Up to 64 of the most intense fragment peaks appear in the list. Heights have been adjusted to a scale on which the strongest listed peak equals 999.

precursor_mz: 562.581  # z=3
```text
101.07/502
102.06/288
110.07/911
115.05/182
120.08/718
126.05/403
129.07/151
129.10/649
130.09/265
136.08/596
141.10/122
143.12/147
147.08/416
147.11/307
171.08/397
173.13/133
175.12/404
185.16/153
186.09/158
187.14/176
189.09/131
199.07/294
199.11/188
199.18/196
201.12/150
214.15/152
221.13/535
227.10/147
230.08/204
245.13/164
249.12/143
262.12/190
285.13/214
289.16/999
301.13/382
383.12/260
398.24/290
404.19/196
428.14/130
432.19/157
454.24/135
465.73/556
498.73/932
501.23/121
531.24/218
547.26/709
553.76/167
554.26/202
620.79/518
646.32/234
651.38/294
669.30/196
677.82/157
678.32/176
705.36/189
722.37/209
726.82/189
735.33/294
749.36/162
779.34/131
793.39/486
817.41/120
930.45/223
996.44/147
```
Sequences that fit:
  ESDNFYHFK(+114.04)DNR, probability 99%
Modifications: a diglycine remnant of ubiquitin on K9
Molecular formula: C73H100N22O25
Bond coverage: 10 of 11
Measured neutral mass: 1684.721 Da
What each peak is: 102.06 -> a1, 110.07 -> imm. H, 120.08 -> imm. F, 136.08 -> imm. Y, 175.12 -> y1, 189.09 -> a2, 199.07 -> b2-H2O, 230.08 -> int DN, 262.12 -> int NF, 285.13 -> int HF, 289.16 -> y2, 301.13 -> int YH, 404.19 -> y3, 428.14 -> b4-H2O, 465.73 -> y6^2+, 547.26 -> y7^2+, 620.79 -> y8^2+, 646.32 -> y4, 669.30 -> y9-NH3^2+, 677.82 -> y9^2+, 678.32 -> y9^2+ isotope, 726.82 -> y10-NH3^2+, 735.33 -> y10^2+, 793.39 -> y5, 930.45 -> y6

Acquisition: This sample is of Arabidopsis thaliana origin. Recorded for this sample: material: seedling; treatment: dexamethasone (DEX); dose: 10 uM; time: 6 h; medium: Murashige and Skoog medium; extract: ubiquitin remnant (K-ε-GG) peptide immunoprecipitation. The digest was prepared with trypsin. Setup: Q Exactive Plus, HCD.